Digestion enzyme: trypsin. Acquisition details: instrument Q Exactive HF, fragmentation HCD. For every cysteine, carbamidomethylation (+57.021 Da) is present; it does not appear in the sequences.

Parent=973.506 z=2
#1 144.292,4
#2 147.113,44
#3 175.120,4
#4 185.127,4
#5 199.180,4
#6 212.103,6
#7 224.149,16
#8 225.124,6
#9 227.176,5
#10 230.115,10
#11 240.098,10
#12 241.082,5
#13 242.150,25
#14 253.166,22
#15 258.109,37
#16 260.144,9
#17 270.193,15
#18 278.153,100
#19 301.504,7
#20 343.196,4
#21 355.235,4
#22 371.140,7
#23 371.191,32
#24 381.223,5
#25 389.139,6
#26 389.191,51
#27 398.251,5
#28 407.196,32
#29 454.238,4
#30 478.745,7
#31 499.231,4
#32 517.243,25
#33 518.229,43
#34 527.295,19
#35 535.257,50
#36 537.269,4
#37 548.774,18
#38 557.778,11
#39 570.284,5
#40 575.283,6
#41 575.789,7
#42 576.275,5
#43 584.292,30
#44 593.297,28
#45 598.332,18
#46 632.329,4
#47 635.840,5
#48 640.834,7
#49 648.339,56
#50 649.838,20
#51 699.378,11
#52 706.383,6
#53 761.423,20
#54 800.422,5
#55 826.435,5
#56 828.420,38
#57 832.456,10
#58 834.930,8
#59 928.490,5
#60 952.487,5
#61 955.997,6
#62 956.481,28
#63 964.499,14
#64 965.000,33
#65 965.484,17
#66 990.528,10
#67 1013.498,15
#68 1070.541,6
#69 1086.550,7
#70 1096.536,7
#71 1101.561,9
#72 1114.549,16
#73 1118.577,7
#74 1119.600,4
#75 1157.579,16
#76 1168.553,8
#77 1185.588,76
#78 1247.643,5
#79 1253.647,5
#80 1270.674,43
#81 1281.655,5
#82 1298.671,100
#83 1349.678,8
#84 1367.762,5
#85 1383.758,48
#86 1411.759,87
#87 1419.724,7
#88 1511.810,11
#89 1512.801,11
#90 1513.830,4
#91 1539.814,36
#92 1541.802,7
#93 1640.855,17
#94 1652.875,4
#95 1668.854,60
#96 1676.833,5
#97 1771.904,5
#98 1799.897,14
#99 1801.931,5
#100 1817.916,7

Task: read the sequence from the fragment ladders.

Since the precursor at m/z 973.506 has charge 2+, its neutral mass is 1944.997 Da.

y series (read from the C-terminus; start 19.018, water plus a proton):
y1 147.113: +128.095 = K
y2 278.153: +131.040 = M
y3 407.196: +129.043 = E
y4 535.257: +128.061 = Q
y5 648.339: +113.082 = L/I
y6 761.423: +113.084 = L/I
y7 832.456: +71.033 = A
y9 990.528: +158.072 = a gap that could be A + S, or G + T
y11 1247.643: +257.115 = a gap that could be A + W, or E + Q
y13 1419.724: +172.081 = a gap that could be A + T
y15 1676.833: +257.109 = a gap that could be A + W, or E + Q
Gap from the last y ion to MH+: 269.17 = a gap that could be L/I + R

The b ladder begins at 1.007 (a proton) and is read from the N-terminus:
b2 270.193: +269.186 = a gap that could be L/I + R
b3 398.251: +128.058 = Q
b4 527.295: +129.044 = E
b5 598.332: +71.037 = A
b6 699.378: +101.046 = T
b7 828.420: +129.042 = E
b8 956.481: +128.061 = Q
b9 1013.498: +57.017 = G
b10 1114.549: +101.051 = T
b11 1185.588: +71.039 = A
b12 1298.671: +113.083 = L/I
b13 1411.759: +113.088 = L/I
b14 1539.814: +128.055 = Q
b15 1668.854: +129.040 = E
b16 1799.897: +131.043 = M
Step from the last b ion to MH+ less water: 128.10 = K

From these steps alone: (269.186 Da)QEATEQGTALLQEMK. Read L as L or I.

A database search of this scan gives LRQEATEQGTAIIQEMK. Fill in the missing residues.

269.186 = LR (calculated 269.185)
Calculated mass 1944.994 Da; observed 1944.997 Da.

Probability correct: 99%
Fragment matches: {"y1": 147.113, "AI internal": 185.127, "II-CO internal": 199.180, "GTA-H2O internal": 212.103, "II internal": 227.176, "GTA internal": 230.115, "QE-H2O internal": 240.098, "IQ internal": 242.150, "b2-NH3": 253.166, "QE internal": 258.109, "y2-H2O": 260.144, "b2": 270.193, "y2": 278.153, "GTAI internal": 343.196, "IIQ internal": 355.235, "IQE internal": 371.191, "b3-NH3": 381.223, "b3": 398.251, "y3": 407.196, "b8²⁺": 478.745, "y4-H2O": 517.243, "y4-NH3": 518.229, "b4": 527.295, "y4": 535.257, "b10-H2O²⁺": 548.774, "b10²⁺": 557.778, "b11-H2O²⁺": 584.292, "b11²⁺": 593.297, "b5": 598.332, "b12-H2O²⁺": 640.834, "y5": 648.339, "b12²⁺": 649.838, "b6": 699.378, "b13²⁺": 706.383, "y6": 761.423, "a7": 800.422, "b7": 828.420, "y7": 832.456, "b15²⁺": 834.930, "a8": 928.490, "b8": 956.481, "parent-H2O²⁺": 964.499, "parent-NH3²⁺": 965.000, "y9": 990.528, "b9": 1013.498, "a10": 1086.550, "b10-H2O": 1096.536, "y10-NH3": 1101.561, "b10": 1114.549, "b11-NH3": 1168.553, "b11": 1185.588, "y11": 1247.643, "a12": 1270.674, "b12-NH3": 1281.655, "b12": 1298.671, "a13": 1383.758, "b13": 1411.759, "y13": 1419.724, "a14": 1511.810, "a14 isotope": 1512.801, "b14": 1539.814, "a15": 1640.855, "b15": 1668.854, "y15": 1676.833, "a16": 1771.904, "b16": 1799.897}